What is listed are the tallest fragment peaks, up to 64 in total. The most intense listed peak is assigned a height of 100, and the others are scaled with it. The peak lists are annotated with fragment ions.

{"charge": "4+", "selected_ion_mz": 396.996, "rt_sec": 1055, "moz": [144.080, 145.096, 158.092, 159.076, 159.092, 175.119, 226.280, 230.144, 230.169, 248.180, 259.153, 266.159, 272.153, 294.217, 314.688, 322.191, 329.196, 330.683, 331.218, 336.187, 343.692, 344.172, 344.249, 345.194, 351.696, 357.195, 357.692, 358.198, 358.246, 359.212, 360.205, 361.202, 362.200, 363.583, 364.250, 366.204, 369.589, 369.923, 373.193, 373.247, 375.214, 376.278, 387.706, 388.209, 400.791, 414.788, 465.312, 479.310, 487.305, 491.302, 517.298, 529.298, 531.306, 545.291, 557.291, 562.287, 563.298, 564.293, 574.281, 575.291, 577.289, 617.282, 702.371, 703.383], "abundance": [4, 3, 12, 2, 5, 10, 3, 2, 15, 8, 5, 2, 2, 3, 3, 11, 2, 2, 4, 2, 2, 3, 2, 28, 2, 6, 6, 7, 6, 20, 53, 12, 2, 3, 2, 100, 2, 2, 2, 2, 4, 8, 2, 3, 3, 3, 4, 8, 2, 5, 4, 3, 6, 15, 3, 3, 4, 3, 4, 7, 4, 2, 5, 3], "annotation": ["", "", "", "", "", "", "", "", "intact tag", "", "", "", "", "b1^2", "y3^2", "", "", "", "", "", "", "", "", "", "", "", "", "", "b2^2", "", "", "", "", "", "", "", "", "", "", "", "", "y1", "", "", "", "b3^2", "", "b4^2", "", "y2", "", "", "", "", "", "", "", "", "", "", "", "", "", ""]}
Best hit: [TMT6plex]-K[TMT6plex]QIEHDK[TMT6plex] 90%
PTMs: a TMT 6/10/11-plex tag on the N-terminus, a TMT 6/10/11-plex tag on K1 and a TMT 6/10/11-plex tag on K7 | Molecular formula: C62[13C]12H124N15[15N]3O19 | Matched intensity: 11% | Bond coverage: 6 of 6 | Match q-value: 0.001 | Protein: Rap1 GTPase-GDP dissociation stimulator 1 (RAP1GDS1, P52306) | Position in protein: 234-240 | Order not shown by the fragments: none

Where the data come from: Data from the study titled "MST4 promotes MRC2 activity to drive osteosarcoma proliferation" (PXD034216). Sample species: Homo sapiens. The sample: strain: SaOS-2; material: osteosarcoma cells; tmt mix: MST4 overexpression and empty vector control, three replicates each. Digestion of the proteins employed trypsin. Fragmentation: HCD; instrument: Orbitrap Fusion.